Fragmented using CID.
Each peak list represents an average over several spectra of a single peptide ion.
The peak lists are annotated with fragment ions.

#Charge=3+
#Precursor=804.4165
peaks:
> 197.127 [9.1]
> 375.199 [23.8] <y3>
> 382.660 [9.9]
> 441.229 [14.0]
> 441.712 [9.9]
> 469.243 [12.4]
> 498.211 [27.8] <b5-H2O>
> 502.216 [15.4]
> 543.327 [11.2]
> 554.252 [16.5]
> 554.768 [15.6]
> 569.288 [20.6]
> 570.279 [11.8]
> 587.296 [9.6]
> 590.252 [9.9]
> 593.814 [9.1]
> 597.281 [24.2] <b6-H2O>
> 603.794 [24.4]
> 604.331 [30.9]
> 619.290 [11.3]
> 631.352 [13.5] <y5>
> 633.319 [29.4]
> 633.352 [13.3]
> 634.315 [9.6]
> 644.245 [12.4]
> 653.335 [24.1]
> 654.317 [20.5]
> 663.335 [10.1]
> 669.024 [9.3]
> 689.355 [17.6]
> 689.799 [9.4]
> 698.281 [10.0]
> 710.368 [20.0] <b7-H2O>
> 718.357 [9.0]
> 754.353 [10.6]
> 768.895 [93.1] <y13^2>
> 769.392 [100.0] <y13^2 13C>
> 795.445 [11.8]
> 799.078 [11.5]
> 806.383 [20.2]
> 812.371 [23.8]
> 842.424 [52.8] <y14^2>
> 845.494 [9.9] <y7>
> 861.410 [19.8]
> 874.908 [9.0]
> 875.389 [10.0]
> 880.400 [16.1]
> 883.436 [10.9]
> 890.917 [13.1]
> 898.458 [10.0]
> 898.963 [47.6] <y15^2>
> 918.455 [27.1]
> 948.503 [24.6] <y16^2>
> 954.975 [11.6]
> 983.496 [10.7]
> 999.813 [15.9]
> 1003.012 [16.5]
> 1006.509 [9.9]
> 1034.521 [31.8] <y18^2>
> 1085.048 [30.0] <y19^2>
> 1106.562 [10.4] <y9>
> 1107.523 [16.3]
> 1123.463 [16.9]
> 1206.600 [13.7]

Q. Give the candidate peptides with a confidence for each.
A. ELTGDVLFPVSFTC(+57.02)ITQKPMK
Match confidence: very high

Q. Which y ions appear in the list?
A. y3, y5, y7, y9, y13, y14, y15, y16, y18 and y19.

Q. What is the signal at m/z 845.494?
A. The ion at m/z 845.494 is y7, corresponding to the last 7 residues (ITQKPMK), charge 1+.